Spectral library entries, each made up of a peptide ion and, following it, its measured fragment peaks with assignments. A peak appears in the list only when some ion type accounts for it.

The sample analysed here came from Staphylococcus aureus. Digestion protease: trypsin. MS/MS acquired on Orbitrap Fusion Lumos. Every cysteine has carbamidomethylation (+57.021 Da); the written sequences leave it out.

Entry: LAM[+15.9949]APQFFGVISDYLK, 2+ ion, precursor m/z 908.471
    120.081=100 [immonium F]
    147.112=13 [y1]
    185.128=12 [b2]
    290.117=9 [int. AM[+15.9949]A]
    332.164=35 [b3]
    373.186=12 [int. PQF]
    577.279=9 [int. PQFFG]
    625.328=20 [y5]
    676.345=12 [int. PQFFGV]
    738.404=18 [y6]
    894.490=38 [y8]
    1041.558=27 [y9]
    1188.623=39 [y10]
    1413.741=76 [y12]
    1484.755=9 [y13]
    1614.793=46 [y14-NH3]
Est. probability: 99%

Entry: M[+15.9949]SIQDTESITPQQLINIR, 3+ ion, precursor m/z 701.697
    175.119=4 [y1]
    226.117=8 [int. PQ]
    235.075=6 [b2]
    348.163=5 [b3]
    476.221=6 [b4]
    482.782=6 [y8-NH3^2+]
    491.297=10 [y8^2+]
    515.327=11 [y4]
    628.416=12 [y5]
    756.476=36 [y6]
    884.544=12 [y7]
    890.353=15 [b8-H2O]
    981.585=100 [y8]
    1082.622=15 [y9]
Est. probability: 99%